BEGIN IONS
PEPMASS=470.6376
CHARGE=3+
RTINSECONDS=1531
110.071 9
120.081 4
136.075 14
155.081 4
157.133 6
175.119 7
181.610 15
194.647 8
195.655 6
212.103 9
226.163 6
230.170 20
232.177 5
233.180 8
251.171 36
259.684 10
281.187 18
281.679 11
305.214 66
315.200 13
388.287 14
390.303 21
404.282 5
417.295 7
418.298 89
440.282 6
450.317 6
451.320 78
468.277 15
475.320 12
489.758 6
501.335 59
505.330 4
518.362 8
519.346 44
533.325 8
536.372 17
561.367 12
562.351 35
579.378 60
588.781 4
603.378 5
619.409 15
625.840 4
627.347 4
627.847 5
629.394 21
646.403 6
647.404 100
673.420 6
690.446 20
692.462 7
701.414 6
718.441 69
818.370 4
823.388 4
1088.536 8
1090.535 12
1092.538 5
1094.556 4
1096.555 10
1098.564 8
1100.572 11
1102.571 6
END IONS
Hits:
  [TMTpro]-LTQAIQK[TMTpro]	more likely than not, 65%
  [TMTpro]-ITQALQK[TMTpro]	less likely, 30%
These differ only by I and L, which have the same mass.
Neutral mass: 1408.891 Da
Ions assigned (best match): 451.32 y1 +K[TMTpro]; 226.16 y1^2+; 579.38 y2 +Q; 692.46 y3 +I; 418.30 b1 +[TMTpro]-L; 519.35 b2 +T; 647.40 b3 +Q; 718.44 b4 +A; 561.37 y2-18; 562.35 y2-17; 281.68 y2-17^2+; 501.34 b2-18; 629.39 b3-18; 701.41 b4-17; 390.30 a1; 619.41 a3; 690.45 a4; 305.21 intact tag

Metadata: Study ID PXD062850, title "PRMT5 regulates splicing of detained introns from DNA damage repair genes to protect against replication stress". The sample derives from Homo sapiens. The sample: material: Merkel cell carcinoma cells. Digestion enzyme: trypsin. Instrument and fragmentation method: Orbitrap Eclipse, HCD.